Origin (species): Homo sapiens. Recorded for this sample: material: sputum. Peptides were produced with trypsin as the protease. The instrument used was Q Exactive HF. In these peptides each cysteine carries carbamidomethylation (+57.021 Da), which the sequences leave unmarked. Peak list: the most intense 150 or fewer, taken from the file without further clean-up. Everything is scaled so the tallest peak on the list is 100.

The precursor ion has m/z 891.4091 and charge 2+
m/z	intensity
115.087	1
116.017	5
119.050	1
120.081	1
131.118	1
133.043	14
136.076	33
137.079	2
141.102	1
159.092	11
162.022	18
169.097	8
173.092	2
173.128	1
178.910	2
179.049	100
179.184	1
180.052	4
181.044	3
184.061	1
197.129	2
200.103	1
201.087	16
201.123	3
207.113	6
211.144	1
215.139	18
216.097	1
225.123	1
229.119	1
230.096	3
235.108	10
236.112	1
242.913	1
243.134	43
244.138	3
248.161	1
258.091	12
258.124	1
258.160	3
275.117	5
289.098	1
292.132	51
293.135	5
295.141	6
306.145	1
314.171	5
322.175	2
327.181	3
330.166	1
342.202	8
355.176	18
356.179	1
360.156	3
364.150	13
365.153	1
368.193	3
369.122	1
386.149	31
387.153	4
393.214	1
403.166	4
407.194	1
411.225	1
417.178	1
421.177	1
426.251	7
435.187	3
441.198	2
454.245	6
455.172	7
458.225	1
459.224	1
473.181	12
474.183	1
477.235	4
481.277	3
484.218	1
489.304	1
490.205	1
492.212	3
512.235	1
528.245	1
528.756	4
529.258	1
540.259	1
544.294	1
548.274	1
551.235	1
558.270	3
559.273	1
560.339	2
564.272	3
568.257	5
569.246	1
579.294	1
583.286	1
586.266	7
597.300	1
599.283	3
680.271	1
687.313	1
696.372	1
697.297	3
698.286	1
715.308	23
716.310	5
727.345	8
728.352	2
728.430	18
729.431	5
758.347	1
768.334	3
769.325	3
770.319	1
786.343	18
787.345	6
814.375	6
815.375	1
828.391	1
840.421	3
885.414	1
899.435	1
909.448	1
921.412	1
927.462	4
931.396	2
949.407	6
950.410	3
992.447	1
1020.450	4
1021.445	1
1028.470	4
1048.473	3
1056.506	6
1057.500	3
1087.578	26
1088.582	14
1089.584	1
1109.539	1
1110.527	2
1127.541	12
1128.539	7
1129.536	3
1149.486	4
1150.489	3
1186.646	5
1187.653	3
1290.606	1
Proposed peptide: LEVPCQSLEAYAELC
Match confidence: 99%
Other candidates: none
Calculated mass: 1780.8012 Da; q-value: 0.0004; Organism: Homo sapiens; Precursor neutral mass: 1780.804 Da
What each peak is:
C(cam) immonium: 133.043
Y immonium: 136.076
Y immonium iso1: 137.079
int EA-CO: 173.092
int SL-CO: 173.128
y1: 179.049
y1 iso1: 180.052
int VP: 197.129
int EA: 201.087
int SL: 201.123
int AY-CO: 207.113
a2: 215.139
int QS: 216.097
b2-H2O: 225.123
int EV: 229.119
int PC-CO: 230.096
int AY: 235.108
int AY iso1: 236.112
b2: 243.134
b2 iso1: 244.138
int PC: 258.091
int CQ: 289.098
y2: 292.132
y2 iso1: 293.135
int AYA: 306.145
int LEA: 314.171
int SLE: 330.166
b3: 342.202
int EAY: 364.150
int EAY iso1: 365.153
int PCQ: 386.149
int PCQ iso1: 387.153
y3-H2O: 403.166
y3: 421.177
int EAYA: 435.187
int QSLE: 458.225
int PCQS: 473.181
int PCQS iso1: 474.183
int LEAY: 477.235
y4: 492.212
int PCQSL: 586.266
b5: 599.283
int PCQSLE: 715.308
int PCQSLE iso1: 716.310
b6: 727.345
b6 iso1: 728.352
b7: 814.375
b7 iso1: 815.375
b8-H2O: 909.448
b8: 927.462
b9: 1056.506
b10-H2O: 1109.539
b10: 1127.541
b10 iso1: 1128.539
b10 iso2: 1129.536
b11: 1290.606